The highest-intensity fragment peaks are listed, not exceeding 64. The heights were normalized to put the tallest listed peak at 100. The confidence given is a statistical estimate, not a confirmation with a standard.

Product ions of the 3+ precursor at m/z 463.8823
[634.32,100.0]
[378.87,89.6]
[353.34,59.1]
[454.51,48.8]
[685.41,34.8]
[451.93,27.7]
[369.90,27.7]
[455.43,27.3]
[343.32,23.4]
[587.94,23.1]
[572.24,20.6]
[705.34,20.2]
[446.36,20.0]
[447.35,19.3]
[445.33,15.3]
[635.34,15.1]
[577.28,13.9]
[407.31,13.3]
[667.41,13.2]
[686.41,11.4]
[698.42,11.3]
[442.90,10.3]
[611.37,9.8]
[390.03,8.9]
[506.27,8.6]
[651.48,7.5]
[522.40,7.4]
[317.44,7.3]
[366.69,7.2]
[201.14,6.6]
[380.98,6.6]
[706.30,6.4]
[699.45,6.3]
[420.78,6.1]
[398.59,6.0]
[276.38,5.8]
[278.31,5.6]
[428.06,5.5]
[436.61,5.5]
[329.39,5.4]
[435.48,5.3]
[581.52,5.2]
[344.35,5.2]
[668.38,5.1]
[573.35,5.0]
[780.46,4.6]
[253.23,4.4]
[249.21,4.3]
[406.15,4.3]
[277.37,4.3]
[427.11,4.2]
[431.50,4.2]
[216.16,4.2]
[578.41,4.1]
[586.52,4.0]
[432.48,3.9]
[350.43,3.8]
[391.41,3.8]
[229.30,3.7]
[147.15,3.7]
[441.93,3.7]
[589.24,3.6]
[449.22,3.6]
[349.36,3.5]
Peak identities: {"y(1) +K": 147.15, "y(4) +DDE": 506.27, "y(5) +A": 577.28, "y(6) +G": 634.32, "y(7) +A": 705.34, "y(7)(2+)": 353.34, "y(11)(2+)": 522.40, "y(12)(2+) +M": 587.94, "b(2) +NT": 216.16, "b(6)": 572.24, "b(7) +I": 685.41, "b(7)(2+)": 343.32, "b(8)(2+) +A": 378.87, "b(9)(2+) +G": 407.31, "b(10)(2+) +A": 442.90, "b(7)-H2O": 667.41, "b(8)-H2O(2+)": 369.90, "b(6)+i": 573.35, "y(5)+i": 578.41, "y(6)+i": 635.34, "b(7)+i": 686.41, "y(7)+i": 706.30}
Possible peptides:
* NTMPAGIAGADDEK: 99%
Monoisotopic mass: 1388.6242 Da
Error: +0.6 ppm
Share of listed intensity explained: 59%
Cleavages seen: 8 of 13
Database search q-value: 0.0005
Observed mass: 1388.625 Da
Residues whose order the peaks leave open: N1-T2, P4-G6, D11-E13

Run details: The study's record names Bathymodiolus thermophilus and Bathymodiolus azoricus. The sample: material: gill tissue. Protease used: trypsin. Fragment masses are of low resolution, good to about 0.5 m/z.